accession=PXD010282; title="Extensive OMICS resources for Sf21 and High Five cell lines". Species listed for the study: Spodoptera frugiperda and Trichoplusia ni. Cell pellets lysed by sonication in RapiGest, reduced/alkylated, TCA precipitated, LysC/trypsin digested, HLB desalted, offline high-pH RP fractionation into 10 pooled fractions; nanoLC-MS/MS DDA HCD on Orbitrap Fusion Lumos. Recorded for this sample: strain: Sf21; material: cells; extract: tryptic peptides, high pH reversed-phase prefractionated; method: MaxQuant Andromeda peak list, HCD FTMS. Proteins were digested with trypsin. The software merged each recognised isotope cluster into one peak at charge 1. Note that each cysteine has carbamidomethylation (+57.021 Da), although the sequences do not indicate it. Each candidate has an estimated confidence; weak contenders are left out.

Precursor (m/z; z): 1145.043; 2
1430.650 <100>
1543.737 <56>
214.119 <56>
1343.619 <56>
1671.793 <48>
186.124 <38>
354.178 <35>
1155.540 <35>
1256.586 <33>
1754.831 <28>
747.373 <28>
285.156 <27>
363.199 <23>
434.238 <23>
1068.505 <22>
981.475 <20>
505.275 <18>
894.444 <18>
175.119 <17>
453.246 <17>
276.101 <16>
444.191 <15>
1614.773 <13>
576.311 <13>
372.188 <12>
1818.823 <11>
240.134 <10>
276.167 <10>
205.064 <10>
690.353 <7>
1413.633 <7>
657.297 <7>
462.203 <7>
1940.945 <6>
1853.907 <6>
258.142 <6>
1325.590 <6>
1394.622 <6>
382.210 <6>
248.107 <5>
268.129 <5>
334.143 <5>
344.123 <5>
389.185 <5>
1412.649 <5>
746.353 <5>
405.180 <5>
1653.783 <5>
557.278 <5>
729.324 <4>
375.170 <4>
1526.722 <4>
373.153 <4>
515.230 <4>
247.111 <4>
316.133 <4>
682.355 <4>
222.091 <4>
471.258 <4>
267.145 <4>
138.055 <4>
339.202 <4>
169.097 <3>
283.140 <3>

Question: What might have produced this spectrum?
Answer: NVASVM(+15.99)GALSSTSSSFGNAAASTR (99%)

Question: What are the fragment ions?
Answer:
mz,ion
175.119,y1
186.124,a2
205.064,int(M(+15.99)G)
214.119,b2
247.111,int(VM(+15.99))
267.145,b3-H2O
268.129,b3-NH3
276.101,int(M(+15.99)GA)
276.167,y2
285.156,b3
316.133,int(SVM(+15.99)-H2O)
334.143,int(SVM(+15.99))
354.178,b4-H2O
363.199,y3
372.188,b4
375.170,int(VM(+15.99)GA)
389.185,int(M(+15.99)GAL)
405.180,int(ASVM(+15.99))
434.238,y4
453.246,b5-H2O
471.258,b5
505.275,y5
576.311,y6
657.297,b7-H2O
682.355,b8-CH4SO
690.353,y7
729.324,b8-NH3
746.353,b8
747.373,y8
894.444,y9
981.475,y10
1068.505,y11
1155.540,y12
1256.586,y13
1343.619,y14
1412.649,y15-H2O
1413.633,y15-NH3
1430.650,y15
1526.722,y16-NH3
1543.737,y16
1614.773,y17
1653.783,y18-H2O
1671.793,y18
1754.831,y19-CH4SO
1818.823,y19
1853.907,y20-CH4SO

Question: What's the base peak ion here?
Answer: The ion at m/z 1430.650 is y15, corresponding to the last 15 residues (SSTSSSFGNAAASTR), charge 1+.

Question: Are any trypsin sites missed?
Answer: No site was missed.

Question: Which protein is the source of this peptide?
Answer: Phosphatidylinositol-binding clathrin assembly protein LAP isoform X1 (LOC118278249, A0A9R0DHF3, Spodoptera frugiperda), residues 320 to 343 (not unique: other genes encoding it, 1).

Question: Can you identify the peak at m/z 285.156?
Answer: That's b3 at m/z 285.156, in other words the first 3 residues (NVA), charge 1+.